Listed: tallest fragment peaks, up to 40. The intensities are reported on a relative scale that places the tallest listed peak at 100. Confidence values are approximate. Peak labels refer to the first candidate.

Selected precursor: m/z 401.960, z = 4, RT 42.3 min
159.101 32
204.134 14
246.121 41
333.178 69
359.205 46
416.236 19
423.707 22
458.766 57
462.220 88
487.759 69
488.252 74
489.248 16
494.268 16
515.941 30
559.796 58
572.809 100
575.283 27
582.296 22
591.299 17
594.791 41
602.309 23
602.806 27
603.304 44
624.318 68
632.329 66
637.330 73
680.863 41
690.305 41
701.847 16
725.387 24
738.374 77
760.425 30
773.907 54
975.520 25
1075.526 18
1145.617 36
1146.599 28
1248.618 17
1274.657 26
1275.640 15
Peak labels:
y5+	591.299
z2+ +DK	246.121
z3+ +L	359.205
z4+ +E	488.252
z5+ +S	575.283
z6+ +D	690.305
z7++ +R	423.707
z8++ +K	487.759
z10++ +AV	572.809
z11++ +E	637.330
z12++ +E	701.847
c2+ +VS	204.134
c3+ +E	333.178
c4+ +E	462.220
c6+ +AV	632.329
c7+ +K	760.425
c8++ +R	458.766
c10++ +DS	559.796
c11++ +E	624.318
c12++ +L	680.863
c13++ +D	738.374
z8+H+	975.520
z10+H+	1145.617
z11+H+	1274.657
Best candidate: VSEEAVKRDSELDK
Estimated confidence: 99%
Formula: C66H113N19O27
Theoretical neutral mass: 1603.8053 Da
Explained intensity: 74%
Protein's organism: Mus musculus
Measured neutral mass: 1603.811 Da

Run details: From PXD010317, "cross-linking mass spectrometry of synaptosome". Sample species: Mus musculus. The sample: run type: fraction series; strain: C57BL/6; material: cerebellum; extract: synaptosome fraction; treatment: DSSO cross-linking; fraction: SCX fraction 19. enzyme=trypsin. Fragmentation: ETD; instrument: LTQ Orbitrap Elite.